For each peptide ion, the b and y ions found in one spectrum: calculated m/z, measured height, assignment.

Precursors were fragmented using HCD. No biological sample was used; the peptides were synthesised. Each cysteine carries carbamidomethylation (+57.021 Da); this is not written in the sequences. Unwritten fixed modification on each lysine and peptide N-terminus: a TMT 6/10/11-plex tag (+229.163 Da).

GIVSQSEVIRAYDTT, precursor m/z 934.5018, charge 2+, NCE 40
287.192 (100) <b1>;
400.276 (86) <b2>;
930.509 (59) <b7>;
499.344 (51) <b3>;
824.449 (34) <b13 2+>;
714.435 (28) <b5>;
586.376 (27) <b4>;
1029.578 (25) <b8>;
801.467 (20) <b6>;
649.885 (12) <b10 2+>;
938.494 (9) <y8>;
1468.728 (9) <y13>;
1142.662 (8) <b9>;
1369.659 (8) <y12>;
726.342 (7) <y6>;
839.426 (6) <y7>;
221.113 (4) <y2>;
1154.569 (4) <y10>;
120.066 (3) <y1>

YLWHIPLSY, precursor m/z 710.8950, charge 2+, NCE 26
942.540 (100) <b5>;
479.250 (74) <y4>;
829.456 (48) <b4>;
415.232 (21) <b4 2+>;
471.774 (20) <b5 2+>;
576.842 (16) <b7 2+>;
692.397 (10) <b3>;
620.358 (9) <b8 2+>;
269.113 (6) <y2>;
592.334 (6) <y5>;
520.300 (5) <b6 2+>;
506.318 (4) <b2>;
382.197 (2) <y3>;
393.234 (1) <b1>

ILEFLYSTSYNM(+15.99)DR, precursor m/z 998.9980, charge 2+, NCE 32
343.254 (100) <b1>;
585.381 (84) <b3>;
175.119 (64) <y1>;
845.533 (61) <b5>;
732.449 (55) <b4>;
456.338 (53) <b2>;
1008.597 (34) <b6>;
1152.463 (18) <y9>;
989.399 (14) <y8>;
1095.629 (14) <b7>;
1412.615 (13) <y11>;
1654.742 (11) <y13>;
1265.547 (9) <y10>;
1541.658 (9) <y12>;
290.146 (8) <y2>;
801.320 (6) <y6>;
902.367 (5) <y7>;
1196.676 (5) <b8>;
1283.708 (5) <b9>;
1560.815 (4) <b11>;
714.288 (3) <y5>;
1822.877 (3) <b13>;
551.224 (2) <y4>;
437.181 (1) <y3>;
1446.772 (1) <b10>

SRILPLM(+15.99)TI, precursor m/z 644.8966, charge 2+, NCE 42
455.308 (100) <b6 2+>;
398.766 (95) <b5 2+>;
233.150 (51) <y2>;
350.239 (36) <b4 2+>;
473.303 (26) <b2>;
909.608 (25) <b6>;
132.102 (24) <y1>;
528.826 (21) <b7 2+>;
699.471 (19) <b4>;
586.387 (11) <b3>;
796.524 (6) <b5>;
317.202 (5) <b1>;
380.185 (4) <y3>;
590.322 (3) <y5>;
579.349 (2) <b8 2+>;
1056.644 (2) <b7>

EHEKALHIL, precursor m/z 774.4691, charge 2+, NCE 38
652.380 (100) <b7 2+>;
583.850 (61) <b6 2+>;
527.308 (38) <b5 2+>;
359.213 (16) <b1>;
708.922 (15) <b8 2+>;
491.790 (13) <b4 2+>;
382.245 (11) <y3>;
1053.609 (10) <b5>;
625.314 (9) <b3>;
1166.693 (8) <b6>;
982.572 (7) <b4>;
496.272 (5) <b2>;
1189.725 (4) <y8>;
923.624 (3) <y6>;
1052.667 (3) <y7>;
245.186 (2) <y2>;
595.366 (2) <y8 2+>;
495.329 (1) <y4>

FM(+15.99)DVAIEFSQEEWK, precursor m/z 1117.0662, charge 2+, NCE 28
639.301 (100) <b3>;
376.276 (83) <y1>;
562.355 (68) <y2>;
738.369 (43) <b4>;
922.491 (36) <b6>;
1035.531 (35) <y6>;
809.406 (33) <b5>;
1182.599 (32) <y7>;
1311.642 (32) <y8>;
691.398 (31) <y3>;
1051.533 (31) <b7>;
377.239 (25) <b1>;
820.440 (19) <y4>;
1594.831 (19) <y11>;
1495.763 (17) <y10>;
524.274 (16) <b2>;
1198.602 (16) <b8>;
948.499 (15) <y5>;
1424.726 (12) <y9>

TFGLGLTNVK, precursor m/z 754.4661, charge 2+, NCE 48
331.218 (100) <b1>;
535.308 (88) <b3>;
376.276 (74) <y1>;
705.413 (71) <b5>;
478.286 (43) <b2>;
648.392 (39) <b4>;
475.344 (26) <y2>;
589.387 (18) <y3>;
818.497 (17) <b6>;
690.435 (15) <y4>;
1033.588 (10) <b8>;
860.540 (9) <y6>;
919.545 (7) <b7>

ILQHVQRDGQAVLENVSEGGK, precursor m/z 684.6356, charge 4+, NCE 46
702.899 (100) <b10 2+>;
490.319 (95) <y3>;
738.418 (73) <b11 2+>;
706.393 (51) <y5>;
376.276 (46) <y1>;
343.254 (41) <b1>;
787.952 (34) <b12 2+>;
433.297 (30) <y2>;
584.397 (30) <b3>;
619.361 (29) <y4>;
456.338 (25) <b2>;
638.870 (20) <b9 2+>;
468.935 (17) <b10 3+>;
492.614 (16) <b11 3+>;
361.232 (14) <b4 2+>;
721.456 (14) <b4>;
610.359 (12) <b8 2+>;
730.401 (7) <y12 2+>;
844.494 (7) <b13 2+>;
909.015 (7) <b14 2+>;
217.152 (5) <y2 2+>;
630.854 (5) <y10 2+>;
410.766 (4) <b5 2+>;
552.846 (4) <b7 2+>;
820.524 (4) <b5>;
805.462 (3) <y6>

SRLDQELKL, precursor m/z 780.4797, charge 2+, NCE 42
701.414 (100) <b4>;
489.360 (29) <y2>;
473.303 (24) <b2>;
602.444 (20) <y3>;
859.545 (19) <y5>;
958.516 (15) <b6>;
714.932 (13) <b8 2+>;
317.202 (12) <b1>;
586.387 (9) <b3>;
1071.600 (8) <b7>;
731.486 (6) <y4>;
829.473 (6) <b5>;
974.572 (5) <y6>;
1087.656 (5) <y7>;
351.211 (3) <b4 2+>;
479.761 (3) <b6 2+>;
1243.757 (3) <y8>;
536.303 (2) <b7 2+>;
622.382 (2) <y8 2+>

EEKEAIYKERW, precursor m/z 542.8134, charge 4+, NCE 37
603.352 (100) <b9 3+>;
523.300 (69) <b5 2+>;
487.782 (53) <b4 2+>;
604.014 (50) <y10 3+>;
560.338 (42) <b8 3+>;
579.842 (38) <b6 2+>;
361.198 (26) <y2>;
597.845 (23) <y7 2+>;
560.999 (21) <y9 3+>;
661.374 (15) <b7 2+>;
423.260 (14) <b3 2+>;
359.213 (12) <b1>;
662.367 (10) <y8 2+>;
505.785 (6) <y5 2+>;
205.097 (5) <y1>;
562.327 (5) <y6 2+>;
1010.562 (5) <y5>;
490.241 (4) <y3>;
1123.646 (3) <y6>;
1194.683 (3) <y7>;
1323.726 (3) <y8>

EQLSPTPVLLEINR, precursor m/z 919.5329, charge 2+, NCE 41
487.271 (100) <b2>;
359.213 (77) <b1>;
687.387 (53) <b4>;
600.355 (43) <b3>;
885.488 (37) <b6>;
175.119 (36) <y1>;
1151.678 (33) <y10>;
402.246 (29) <y3>;
1238.710 (23) <y11>;
953.578 (22) <y8>;
1081.609 (15) <b8>;
1194.693 (10) <b9>;
1351.794 (10) <y12>;
289.162 (9) <y2>;
644.373 (9) <y5>;
757.457 (9) <y6>;
531.289 (8) <y4>;
1479.853 (7) <y13>;
1054.625 (5) <y9>;
856.525 (3) <y7>;
740.430 (2) <y13 2+>;
784.440 (2) <b5>;
1307.777 (2) <b10>;
1436.820 (2) <b11>;
982.541 (1) <b7>

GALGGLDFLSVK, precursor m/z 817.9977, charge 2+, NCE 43
813.467 (100) <b7>;
358.229 (83) <b2>;
376.276 (76) <y1>;
287.192 (43) <b1>;
562.376 (43) <y3>;
471.313 (41) <b3>;
585.356 (39) <b5>;
475.344 (25) <y2>;
528.334 (25) <b4>;
960.535 (25) <b8>;
822.529 (18) <y5>;
698.440 (15) <b6>;
675.460 (14) <y4>;
1073.619 (12) <b9>;
1160.651 (9) <b10>;
937.556 (7) <y6>;
1164.683 (6) <y9>;
1107.661 (3) <y8>;
1277.767 (3) <y10>;
1259.720 (2) <b11>;
1050.640 (1) <y7>;
1348.804 (1) <y11>

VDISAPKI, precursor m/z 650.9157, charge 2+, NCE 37
444.266 (100) <b2>;
586.413 (83) <y3>;
329.239 (39) <b1>;
715.419 (32) <b5>;
644.382 (30) <b4>;
744.482 (23) <y5>;
557.350 (21) <b3>;
585.368 (19) <b7 2+>;
657.450 (19) <y4>;
857.566 (17) <y6>;
972.593 (16) <y7>;
429.287 (7) <y6 2+>;
489.360 (4) <y2>;
812.472 (1) <b6>

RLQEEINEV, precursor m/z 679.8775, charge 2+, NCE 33
621.338 (100) <b8 2+>;
556.817 (59) <b7 2+>;
443.253 (42) <b5 2+>;
499.795 (19) <b6 2+>;
885.499 (19) <b5>;
998.583 (12) <b6>;
1112.626 (10) <b7>;
378.732 (9) <b4 2+>;
361.172 (6) <y3>;
386.271 (4) <b1>;
756.457 (4) <b4>;
627.414 (3) <b3>;
1241.669 (3) <b8>;
118.086 (2) <y1>;
247.129 (2) <y2>;
474.256 (1) <y4>